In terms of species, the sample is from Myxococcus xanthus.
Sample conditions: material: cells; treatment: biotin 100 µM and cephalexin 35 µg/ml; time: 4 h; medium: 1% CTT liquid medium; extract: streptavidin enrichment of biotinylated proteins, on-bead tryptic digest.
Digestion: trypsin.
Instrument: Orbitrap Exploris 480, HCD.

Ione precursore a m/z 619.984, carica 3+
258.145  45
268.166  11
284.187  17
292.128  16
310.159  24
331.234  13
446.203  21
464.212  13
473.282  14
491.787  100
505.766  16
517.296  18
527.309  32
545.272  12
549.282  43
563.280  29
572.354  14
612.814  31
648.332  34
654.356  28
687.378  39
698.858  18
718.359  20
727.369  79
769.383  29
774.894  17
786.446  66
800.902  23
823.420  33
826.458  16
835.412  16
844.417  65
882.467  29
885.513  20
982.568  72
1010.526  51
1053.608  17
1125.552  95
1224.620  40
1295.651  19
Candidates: {"AVSFGTAVDGALDHGEALK": "confident"}
Modifications: none
Observed mass: 1856.930 Da
Explained peaks:
ion	m/z
b3	258.145
internal SFG	292.128
y3	331.234
y10^2	505.766
y5	517.296
b6-18	545.272
b6	563.280
y12^2	612.814
y13^2	648.332
y6	654.356
y14^2	698.858
y15-18^2	718.359
y15^2	727.369
y7	769.383
y16^2	800.902
y17-18^2	835.412
y17^2	844.417
y8	882.467
y10	1010.526
y11	1125.552
y12	1224.620
y13	1295.651
Further peaks fit a co-eluting peptide: SVAPVVDVLQGR (2+, m/z 620.35): y4 473.282, y5 572.354, y6 687.378, y7 786.446, y8 885.513, y9 982.568, y10 1053.608